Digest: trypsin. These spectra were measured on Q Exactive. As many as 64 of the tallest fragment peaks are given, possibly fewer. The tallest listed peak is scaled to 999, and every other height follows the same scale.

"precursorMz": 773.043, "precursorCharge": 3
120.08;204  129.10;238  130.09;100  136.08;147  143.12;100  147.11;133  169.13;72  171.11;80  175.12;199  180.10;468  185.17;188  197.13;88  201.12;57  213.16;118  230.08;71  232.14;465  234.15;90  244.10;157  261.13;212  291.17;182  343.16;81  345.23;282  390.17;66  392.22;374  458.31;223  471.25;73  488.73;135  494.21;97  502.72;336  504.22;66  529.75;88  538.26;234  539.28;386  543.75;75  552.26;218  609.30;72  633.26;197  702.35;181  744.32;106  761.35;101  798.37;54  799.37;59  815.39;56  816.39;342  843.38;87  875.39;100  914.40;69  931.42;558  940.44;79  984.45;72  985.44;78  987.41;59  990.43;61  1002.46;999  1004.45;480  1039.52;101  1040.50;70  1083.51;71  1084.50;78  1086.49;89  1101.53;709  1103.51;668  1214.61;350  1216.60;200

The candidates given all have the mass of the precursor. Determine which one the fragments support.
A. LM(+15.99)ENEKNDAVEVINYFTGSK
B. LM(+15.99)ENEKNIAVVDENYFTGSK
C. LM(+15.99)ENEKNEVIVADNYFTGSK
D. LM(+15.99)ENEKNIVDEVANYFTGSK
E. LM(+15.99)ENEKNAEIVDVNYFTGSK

C - LM(+15.99)ENEKNEVIVADNYFTGSK. Count of matched b and y ions: 14 for A, 13 for B, 22 for C, 13 for D and 13 for E.

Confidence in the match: very high, 99%
Peak assignments:
120.08 → F immonium
129.10 → y1-H2O
130.09 → y1-NH3
136.08 → Y immonium
143.12 → internal VA-CO
147.11 → y1
171.11 → internal VA
185.17 → internal VI-CO
197.13 → b2-CH4SO
213.16 → internal VI
230.08 → internal DN
234.15 → y2
244.10 → internal EN
261.13 → b2
291.17 → y3
343.16 → y6-NH3++
390.17 → b3
392.22 → y4
494.21 → b8-NH3++
502.72 → b8++
504.22 → b4
539.28 → y5
543.75 → b9-NH3++
552.26 → b9++
633.26 → b5
702.35 → y6
761.35 → b6
799.37 → y7-NH3
816.39 → y7
875.39 → b7
931.42 → y8
940.44 → b8-CH4SO
984.45 → y9-H2O
985.44 → y9-H2O 13C
987.41 → b8-NH3
1002.46 → y9
1004.45 → b8
1039.52 → b9-CH4SO
1083.51 → y10-H2O
1084.50 → y10-NH3
1086.49 → b9-NH3
1101.53 → y10
1103.51 → b9
1214.61 → y11
1216.60 → b10